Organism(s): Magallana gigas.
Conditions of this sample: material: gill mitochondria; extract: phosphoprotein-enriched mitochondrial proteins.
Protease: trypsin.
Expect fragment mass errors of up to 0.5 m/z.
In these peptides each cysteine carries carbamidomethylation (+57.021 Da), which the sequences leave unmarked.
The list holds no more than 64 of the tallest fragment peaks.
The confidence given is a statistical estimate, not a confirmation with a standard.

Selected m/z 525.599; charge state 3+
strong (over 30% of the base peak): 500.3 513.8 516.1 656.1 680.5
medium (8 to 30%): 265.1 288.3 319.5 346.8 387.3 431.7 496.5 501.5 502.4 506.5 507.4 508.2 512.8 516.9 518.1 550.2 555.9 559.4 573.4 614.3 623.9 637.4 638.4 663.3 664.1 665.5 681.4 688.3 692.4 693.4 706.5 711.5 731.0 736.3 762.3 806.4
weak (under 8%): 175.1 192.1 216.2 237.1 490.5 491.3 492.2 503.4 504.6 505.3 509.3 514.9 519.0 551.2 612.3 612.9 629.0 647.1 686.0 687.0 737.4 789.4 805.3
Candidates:
- SKIEDYFPEYKR (0.99)
Mods: none
Calculated monoisotopic mass: 1573.7777 Da
Explained intensity: 20%
Bond coverage: 7 of 11
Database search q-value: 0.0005
Neutral mass: 1573.775 Da
Residues the ladder does not order: S1-K2, P8-K11
Peak labels: 175.1 = y1, 692.4 = y5, 346.8 = y5++, 559.4 = y8++, 623.9 = y9++, 680.5 = y10++, 216.2 = b2, 573.4 = b5, 736.3 = b6, 693.4 = y5 isotope